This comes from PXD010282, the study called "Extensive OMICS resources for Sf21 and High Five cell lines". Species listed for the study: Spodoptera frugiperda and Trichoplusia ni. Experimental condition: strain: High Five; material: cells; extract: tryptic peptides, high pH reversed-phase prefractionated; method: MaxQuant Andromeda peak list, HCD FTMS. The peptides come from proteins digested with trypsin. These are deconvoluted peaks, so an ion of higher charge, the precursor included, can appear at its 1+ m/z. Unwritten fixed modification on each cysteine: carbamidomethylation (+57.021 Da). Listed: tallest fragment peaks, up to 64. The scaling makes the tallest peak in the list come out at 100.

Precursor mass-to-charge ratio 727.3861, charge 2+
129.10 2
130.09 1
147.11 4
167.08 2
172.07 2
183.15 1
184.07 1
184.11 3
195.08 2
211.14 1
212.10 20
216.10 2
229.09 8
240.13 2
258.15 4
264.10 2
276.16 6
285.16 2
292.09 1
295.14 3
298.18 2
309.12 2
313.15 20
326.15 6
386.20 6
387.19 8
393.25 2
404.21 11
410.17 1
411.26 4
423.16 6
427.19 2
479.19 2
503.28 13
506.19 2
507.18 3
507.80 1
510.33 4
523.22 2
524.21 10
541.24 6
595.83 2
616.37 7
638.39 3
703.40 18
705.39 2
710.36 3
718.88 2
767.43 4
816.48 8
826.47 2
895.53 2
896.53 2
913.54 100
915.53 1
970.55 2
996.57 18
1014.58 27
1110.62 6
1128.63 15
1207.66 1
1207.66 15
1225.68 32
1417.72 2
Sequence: GGNPNTPLSLVQEK
Confidence: very high
Molecular formula: C62H104N18O22; Calculated monoisotopic mass: 1452.7573 Da; Precursor error: +0.3 ppm; Bonds covered: 11 of 13; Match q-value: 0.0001; Protein: Neurofilament heavy polypeptide-like isoform X1 (LOC113505738, A0A7E5WU28); Taxon: Trichoplusia ni
Matched peaks:
| m/z | ion |
|---|---|
| 147.11 | y1+ |
| 276.16 | y2+ |
| 404.21 | y3+ |
| 503.28 | y4+ |
| 616.37 | y5+ |
| 703.40 | y6+ |
| 816.48 | y7+ |
| 913.54 | y8+ |
| 1014.58 | y9+ |
| 507.80 | y9++ |
| 1128.63 | y10+ |
| 1225.68 | y11+ |
| 229.09 | b3+ |
| 326.15 | b4+ |
| 541.24 | b6+ |
| 129.10 | y1-H2O+ |
| 130.09 | y1-NH3+ |
| 258.15 | y2-H2O+ |
| 386.20 | y3-H2O+ |
| 387.19 | y3-NH3+ |
| 895.53 | y8-H2O+ |
| 996.57 | y9-H2O+ |
| 1110.62 | y10-H2O+ |
| 1207.66 | y11-H2O+ |
| 309.12 | b4-NH3+ |
| 423.16 | b5-NH3+ |
| 523.22 | b6-H2O+ |
| 524.21 | b6-NH3+ |
| 718.88 | precursor-NH3++ |
| 172.07 | internal GN |
| 183.15 | internal PL-CO |
| 184.11 | internal NP-CO |
| 211.14 | internal PL |
| 212.10 | internal NP |
| 216.10 | internal NT |
| 295.14 | internal PNT-H2O |
| 298.18 | internal PLS |
| 313.15 | internal PNT |
| 411.26 | internal PLSL |
| 427.19 | internal NPNT |
| 510.33 | internal PLSLV |
| 638.39 | internal PLSLVQ |